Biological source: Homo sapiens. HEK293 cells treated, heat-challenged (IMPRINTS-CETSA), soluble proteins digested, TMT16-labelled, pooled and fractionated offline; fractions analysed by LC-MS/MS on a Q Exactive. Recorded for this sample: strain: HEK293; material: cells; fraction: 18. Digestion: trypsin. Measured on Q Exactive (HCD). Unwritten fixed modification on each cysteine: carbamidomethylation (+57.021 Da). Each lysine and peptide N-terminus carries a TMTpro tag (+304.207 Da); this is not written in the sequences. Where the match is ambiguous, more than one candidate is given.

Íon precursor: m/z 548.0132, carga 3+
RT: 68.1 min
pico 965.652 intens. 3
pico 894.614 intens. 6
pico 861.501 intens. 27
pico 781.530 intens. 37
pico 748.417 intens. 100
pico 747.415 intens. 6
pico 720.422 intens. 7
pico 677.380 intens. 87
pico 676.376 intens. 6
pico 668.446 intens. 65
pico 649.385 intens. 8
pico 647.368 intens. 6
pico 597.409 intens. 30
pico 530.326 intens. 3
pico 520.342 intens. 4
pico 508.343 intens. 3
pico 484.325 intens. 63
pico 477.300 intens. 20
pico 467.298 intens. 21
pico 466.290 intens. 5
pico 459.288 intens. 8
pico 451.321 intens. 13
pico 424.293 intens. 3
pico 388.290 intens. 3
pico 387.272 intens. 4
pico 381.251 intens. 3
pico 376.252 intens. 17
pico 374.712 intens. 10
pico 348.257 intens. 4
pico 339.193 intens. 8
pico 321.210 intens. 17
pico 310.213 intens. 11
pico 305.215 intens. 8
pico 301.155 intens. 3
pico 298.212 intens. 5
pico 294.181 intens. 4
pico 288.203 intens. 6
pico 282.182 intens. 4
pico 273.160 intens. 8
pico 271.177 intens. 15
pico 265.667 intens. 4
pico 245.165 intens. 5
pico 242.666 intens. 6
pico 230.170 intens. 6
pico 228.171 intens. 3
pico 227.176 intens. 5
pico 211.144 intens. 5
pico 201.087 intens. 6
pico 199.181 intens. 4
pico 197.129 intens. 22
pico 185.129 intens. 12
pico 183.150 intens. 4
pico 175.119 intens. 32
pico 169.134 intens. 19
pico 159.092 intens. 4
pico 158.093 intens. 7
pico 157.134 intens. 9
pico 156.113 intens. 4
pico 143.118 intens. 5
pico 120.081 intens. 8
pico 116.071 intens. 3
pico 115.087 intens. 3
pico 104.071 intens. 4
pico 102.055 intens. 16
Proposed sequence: ATAEALLALPVLR
Reliability: high
Modifications: only the fixed ones; Molecular formula: C69[13C]7H133N17[15N]2O20; Precursor error: +1.7 ppm; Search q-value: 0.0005; Organism: Homo sapiens; Neutral mass: 1641.018 Da; Order not fixed by the main ion series: A3-E4
Identified fragments: 175.12: y1+, 288.20: y2+, 387.27: y3+, 484.33: y4+, 242.67: y4++, 597.41: y5+, 668.45: y6+, 781.53: y7+, 894.61: y8+, 965.65: y9+, 376.25: b1+, 477.30: b2+, 677.38: b4+, 748.42: b5+, 861.50: b6+, 158.09: y1-NH3+, 271.18: y2-NH3+, 467.30: y4-NH3+, 459.29: b2-H2O+, 530.33: b3-H2O+, 348.26: a1+, 520.34: a3+, 649.39: a4+, 720.42: a5+, 157.13: internal AL-CO, 169.13: internal PV-CO, 183.15: internal LP-CO, 185.13: internal AL, 197.13: internal PV, 199.18: internal LL-CO, 201.09: internal AE, 211.14: internal LP, 227.18: internal LL, 282.18: internal ALP, 298.21: internal ALL, 310.21: internal LPV, 381.25: internal ALPV, 102.06: immonium E, 305.22: cleaved tag